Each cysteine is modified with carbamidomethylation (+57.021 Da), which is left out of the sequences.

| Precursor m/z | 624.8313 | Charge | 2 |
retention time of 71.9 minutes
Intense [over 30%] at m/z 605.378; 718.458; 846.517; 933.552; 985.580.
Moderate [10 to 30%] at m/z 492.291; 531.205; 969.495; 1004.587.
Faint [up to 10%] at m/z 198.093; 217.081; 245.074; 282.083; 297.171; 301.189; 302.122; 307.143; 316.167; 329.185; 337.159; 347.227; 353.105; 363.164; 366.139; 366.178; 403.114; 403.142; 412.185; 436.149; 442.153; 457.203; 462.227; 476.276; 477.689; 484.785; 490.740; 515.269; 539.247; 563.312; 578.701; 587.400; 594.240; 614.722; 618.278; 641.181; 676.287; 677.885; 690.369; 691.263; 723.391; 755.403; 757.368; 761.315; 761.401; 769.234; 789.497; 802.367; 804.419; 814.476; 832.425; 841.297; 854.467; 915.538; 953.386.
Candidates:
  DEASGALLFIGR (secure)
Formula: C55H89N15O18
Backbone bonds with an ion: 7 of 11
Order not shown by the fragments: D1-E2, F9-R12
Peak identities: 933.552 y9, 718.458 y6, 846.517 y8, 605.378 y5, 1004.587 y10, 492.291 y4, 531.205 b6, 217.081 a2, 789.497 y7, 915.538 y9-18, 442.153 b5-18, 403.142 b4, 757.368 b8, 245.074 b2

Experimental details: Whole fluids stacked on NuPAGE gel and in-gel trypsin digested; HPLC fractions digested in solution. nanoLC on Aurora C18 column with 120 min (fluids) or 40 min (fractions) gradient, timsTOF Pro PASEF DDA. Digestion protease: trypsin. The spectra were recorded on timsTOF Pro.